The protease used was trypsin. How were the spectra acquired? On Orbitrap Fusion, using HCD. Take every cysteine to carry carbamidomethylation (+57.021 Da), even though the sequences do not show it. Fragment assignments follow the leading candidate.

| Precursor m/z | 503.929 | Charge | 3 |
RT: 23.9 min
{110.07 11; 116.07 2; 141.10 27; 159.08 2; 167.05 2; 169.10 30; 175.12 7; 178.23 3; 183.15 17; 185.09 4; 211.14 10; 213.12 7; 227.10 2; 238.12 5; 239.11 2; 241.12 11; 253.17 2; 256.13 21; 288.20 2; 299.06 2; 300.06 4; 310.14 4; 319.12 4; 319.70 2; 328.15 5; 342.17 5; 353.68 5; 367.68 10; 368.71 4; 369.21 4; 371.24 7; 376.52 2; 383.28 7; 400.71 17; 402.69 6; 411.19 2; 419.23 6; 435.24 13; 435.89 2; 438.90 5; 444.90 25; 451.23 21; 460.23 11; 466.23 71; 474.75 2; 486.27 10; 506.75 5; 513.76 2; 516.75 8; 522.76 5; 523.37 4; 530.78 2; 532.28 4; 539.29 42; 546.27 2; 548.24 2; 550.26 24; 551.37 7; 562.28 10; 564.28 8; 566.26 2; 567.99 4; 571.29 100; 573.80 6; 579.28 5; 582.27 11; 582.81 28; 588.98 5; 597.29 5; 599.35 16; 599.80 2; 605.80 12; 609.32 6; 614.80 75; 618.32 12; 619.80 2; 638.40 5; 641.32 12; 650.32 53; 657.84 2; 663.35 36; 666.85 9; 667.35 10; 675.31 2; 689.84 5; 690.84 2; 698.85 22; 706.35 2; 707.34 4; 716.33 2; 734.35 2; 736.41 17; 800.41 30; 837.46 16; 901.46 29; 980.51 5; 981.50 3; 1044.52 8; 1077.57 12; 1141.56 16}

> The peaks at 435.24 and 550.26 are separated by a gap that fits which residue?
The gap equals 115.02 and corresponds to aspartate (D), which has a residue mass of 115.03.

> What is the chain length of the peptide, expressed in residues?
Peptide length = 13 residues.

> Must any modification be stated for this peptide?
Yes, it bears methylation on E6 and oxidation on M11.

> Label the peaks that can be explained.
y1 +R	175.12
y2 +L	288.20
y3 +M[Oxidation]	435.24
y4 +D	550.26
y5 +L	663.35
y6 +H	800.41
y6++	400.71
y7 +T	901.46
y7++	451.23
y8 +E[Methyl]	1044.52
y8++	522.76
y9 +P	1141.56
y9++	571.29
y10++ +S	614.80
y11++ +A	650.32
y12++ +P	698.85
y12+++	466.23
b2 +LP	211.14
b4 +AS	369.21
b6 +PE[Methyl]	609.32
y3-CH4SO	371.24
y4-CH4SO	486.27
y5-CH4SO	599.35
y6-CH4SO	736.41
y6-CH4SO++	368.71
y7-CH4SO	837.46
y7-CH4SO++	419.23
y8-CH4SO	980.51
y8-H2O++	513.76
y9-CH4SO	1077.57
y9-CH4SO++	539.29
y9-H2O++	562.28
y10-CH4SO++	582.81
y10-H2O++	605.80
y11-CH4SO++	618.32
y11-H2O++	641.32
y12-CH4SO++	666.85
y12-H2O++	689.84
a2	183.15
internal PA-CO	141.10
internal AS	159.08
internal PA	169.10
internal SP	185.09
internal PE[Methyl]-CO	213.12
internal PAS-H2O	238.12
internal TH	239.11
internal PE[Methyl]	241.12
internal PAS	256.13
internal SPE[Methyl]-H2O	310.14
internal SPE[Methyl]	328.15
internal PE[Methyl]T	342.17
internal PASPE[Methyl]T	597.29
internal PE[Methyl]THLD	707.34
imm(H)	110.07
y12-CH4SO++ isotope	667.35

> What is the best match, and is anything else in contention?
LPASPE[Methyl]THLDM[Oxidation]LR, 90%